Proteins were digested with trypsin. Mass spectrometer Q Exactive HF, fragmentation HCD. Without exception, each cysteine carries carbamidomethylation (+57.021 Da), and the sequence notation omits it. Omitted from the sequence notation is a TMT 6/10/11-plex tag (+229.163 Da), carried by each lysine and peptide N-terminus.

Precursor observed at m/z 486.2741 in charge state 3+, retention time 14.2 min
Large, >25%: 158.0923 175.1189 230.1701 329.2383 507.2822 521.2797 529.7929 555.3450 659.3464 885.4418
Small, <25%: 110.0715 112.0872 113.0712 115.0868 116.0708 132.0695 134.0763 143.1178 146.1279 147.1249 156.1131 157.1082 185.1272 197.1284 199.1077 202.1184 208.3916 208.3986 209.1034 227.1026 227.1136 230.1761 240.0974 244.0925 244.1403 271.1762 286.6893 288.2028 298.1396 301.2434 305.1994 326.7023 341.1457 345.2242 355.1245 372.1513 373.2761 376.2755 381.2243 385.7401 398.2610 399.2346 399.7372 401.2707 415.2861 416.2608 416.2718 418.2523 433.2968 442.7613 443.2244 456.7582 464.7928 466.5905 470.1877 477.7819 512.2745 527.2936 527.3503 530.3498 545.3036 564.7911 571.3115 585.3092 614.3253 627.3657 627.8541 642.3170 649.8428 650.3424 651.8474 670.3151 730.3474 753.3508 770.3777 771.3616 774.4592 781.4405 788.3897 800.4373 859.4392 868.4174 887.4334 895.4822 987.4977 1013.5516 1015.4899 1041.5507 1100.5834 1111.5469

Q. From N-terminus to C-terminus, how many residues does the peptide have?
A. Residue count: 10.

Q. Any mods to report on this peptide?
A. No reportable modification.

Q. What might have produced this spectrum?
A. VSRPENEQLR - very strong

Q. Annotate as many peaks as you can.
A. 175.12: y1 +R | 288.20: y2 +L | 416.26: y3 +Q | 545.30: y4 +E | 659.35: y5 +N | 788.39: y6 +E | 885.44: y7 +P | 443.22: y7^2 | 564.79: y9^2 +SR | 329.24: b1 +V | 416.27: b2 +S | 286.69: b3^2 +R | 399.74: b5^2 +PE | 456.76: b6^2 +N | 1041.55: b7 +E | 521.28: b7^2 | 585.31: b8^2 +Q | 157.11: y1-H2O | 158.09: y1-NH3 | 271.18: y2-NH3 | 399.23: y3-NH3 | 527.29: y4-H2O | 642.32: y5-NH3 | 770.38: y6-H2O | 771.36: y6-NH3 | 868.42: y7-NH3 | 1111.55: y9-NH3 | 398.26: b2-H2O | 555.35: b3-NH3 | 326.70: b4-NH3^2 | 781.44: b5-NH3 | 895.48: b6-NH3 | 512.27: b7-H2O^2 | 301.24: a1 | 1013.55: a7 | 199.11: PE-CO internal | 227.10: PE internal | 244.09: EN internal | 244.14: SR internal | 341.15: PEN internal | 372.15: NEQ internal | 470.19: PENE internal | 112.09: imm. R-NH3 | 230.17: whole tag